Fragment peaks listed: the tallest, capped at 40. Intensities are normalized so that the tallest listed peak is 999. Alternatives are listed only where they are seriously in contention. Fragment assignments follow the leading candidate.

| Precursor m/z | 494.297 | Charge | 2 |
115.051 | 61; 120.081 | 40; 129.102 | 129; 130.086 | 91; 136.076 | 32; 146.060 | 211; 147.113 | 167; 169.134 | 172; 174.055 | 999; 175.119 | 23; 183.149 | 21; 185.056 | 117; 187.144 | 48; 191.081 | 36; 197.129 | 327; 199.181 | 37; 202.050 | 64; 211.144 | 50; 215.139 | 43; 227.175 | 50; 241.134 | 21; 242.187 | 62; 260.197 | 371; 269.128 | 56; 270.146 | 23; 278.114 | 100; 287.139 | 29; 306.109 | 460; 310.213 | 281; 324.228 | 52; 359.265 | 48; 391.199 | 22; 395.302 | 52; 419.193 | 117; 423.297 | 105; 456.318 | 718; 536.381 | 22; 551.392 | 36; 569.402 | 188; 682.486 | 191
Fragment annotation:
- 147.113: y1
- 260.197: y2
- 359.265: y3
- 456.318: y4
- 569.402: y5
- 682.486: y6
- 306.109: b2
- 419.193: b3
- 129.102: y1-H2O
- 130.086: y1-NH3
- 242.187: y2-H2O
- 278.114: a2
- 391.199: a3
- 169.134: int(PV-CO)
- 183.149: int(LP-CO)
- 197.129: int(PV)
- 199.181: int(LL-CO)
- 211.144: int(LP)
- 227.175: int(LL)
- 310.213: int(LPV)
- 324.228: int(LLP)
- 423.297: int(LLPV)
Possible identities:
#1 SW[Dioxidation]LLPVLK - 90%
Mods: dioxidation on W2
Bond coverage: 6 of 7

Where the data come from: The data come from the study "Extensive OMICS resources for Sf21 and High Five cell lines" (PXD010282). Organisms in this study: Spodoptera frugiperda and Trichoplusia ni. Proteins were proteolysed with trypsin. Charge deconvolution was applied to those fragments whose charge was readable.